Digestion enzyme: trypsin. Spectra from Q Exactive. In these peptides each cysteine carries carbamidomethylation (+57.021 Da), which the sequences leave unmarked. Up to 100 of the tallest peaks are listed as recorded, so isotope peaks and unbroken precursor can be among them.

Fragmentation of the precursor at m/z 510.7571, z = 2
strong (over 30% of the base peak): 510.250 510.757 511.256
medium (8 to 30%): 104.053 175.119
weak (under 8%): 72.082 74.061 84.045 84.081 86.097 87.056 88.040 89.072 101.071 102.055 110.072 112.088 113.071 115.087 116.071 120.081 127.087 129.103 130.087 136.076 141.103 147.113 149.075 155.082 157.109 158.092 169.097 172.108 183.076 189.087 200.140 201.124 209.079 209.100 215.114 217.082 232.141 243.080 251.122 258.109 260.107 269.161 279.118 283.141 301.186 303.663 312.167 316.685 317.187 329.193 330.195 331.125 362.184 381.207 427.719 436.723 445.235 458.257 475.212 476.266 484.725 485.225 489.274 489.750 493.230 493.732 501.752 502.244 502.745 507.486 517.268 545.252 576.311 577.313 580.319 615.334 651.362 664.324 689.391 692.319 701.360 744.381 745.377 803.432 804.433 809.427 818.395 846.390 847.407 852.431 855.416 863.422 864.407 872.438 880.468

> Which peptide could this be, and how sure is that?
MQERFPGR [high]

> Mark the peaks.
Imm-E-H2O: 84.045
Imm-Q: 101.071
Imm-E: 102.055
Imm-M: 104.053
Imm-R-NH3: 112.088
Imm-F: 120.081
internal PG-CO: 127.087
internal PG: 155.082
y1-H2O+: 157.109
y1-NH3+: 158.092
y1+: 175.119
y2-NH3+: 215.114
y2+: 232.141
b2-NH3+: 243.080
internal QE: 258.109
b2+: 260.107
y3-NH3+: 312.167
y5++: 316.685
y5++ iso1: 317.187
y3+: 329.193
y3+ iso1: 330.195
y6++: 381.207
y7-NH3++: 436.723
y7++: 445.235
y4+: 476.266
precursor-H2O++: 501.752
precursor-NH3++: 502.244
precursor-NH3++ iso1: 502.745
precursor++: 510.757
precursor++ iso1: 511.256
b4+: 545.252
y5-NH3+: 615.334
a5+: 664.324
b5+: 692.319
y6-NH3+: 744.381
a7+: 818.395
b7+: 846.390
y7-NH3+: 872.438